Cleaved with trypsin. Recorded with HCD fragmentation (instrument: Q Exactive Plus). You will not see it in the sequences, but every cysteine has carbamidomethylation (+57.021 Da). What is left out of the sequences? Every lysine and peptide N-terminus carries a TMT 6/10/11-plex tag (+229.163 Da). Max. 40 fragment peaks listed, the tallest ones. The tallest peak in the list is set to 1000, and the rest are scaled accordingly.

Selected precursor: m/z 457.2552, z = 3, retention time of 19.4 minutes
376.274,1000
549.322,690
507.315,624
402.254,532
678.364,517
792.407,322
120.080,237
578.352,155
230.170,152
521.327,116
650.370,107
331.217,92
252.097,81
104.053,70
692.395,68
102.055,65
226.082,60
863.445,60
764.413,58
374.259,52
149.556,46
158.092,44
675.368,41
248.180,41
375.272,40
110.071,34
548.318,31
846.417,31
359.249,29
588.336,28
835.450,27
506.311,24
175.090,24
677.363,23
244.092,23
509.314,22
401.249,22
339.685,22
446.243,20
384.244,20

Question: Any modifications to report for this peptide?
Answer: No modification to report.

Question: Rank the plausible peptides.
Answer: TAFENAMK, 99%

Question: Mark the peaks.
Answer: 376.27 is y1; 507.32 is y2; 578.35 is y3; 692.40 is y4; 331.22 is b1; 402.25 is b2; 549.32 is b3; 678.36 is b4; 792.41 is b5; 863.45 is b6; 359.25 is y1-NH3; 675.37 is y4-NH3; 384.24 is b2-H2O; 846.42 is b6-NH3; 374.26 is a2; 521.33 is a3; 650.37 is a4; 764.41 is a5; 835.45 is a6; 226.08 is EN-H2O internal; 244.09 is EN internal; 102.06 is immonium E; 104.05 is immonium M; 120.08 is immonium F; 230.17 is tag ion

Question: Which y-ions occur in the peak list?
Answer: y1, y2, y3 and y4.

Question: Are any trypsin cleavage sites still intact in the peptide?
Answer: No site was missed.

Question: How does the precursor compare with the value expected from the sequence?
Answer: Calculation gives m/z 457.2565, hence an error of -2.9 ppm.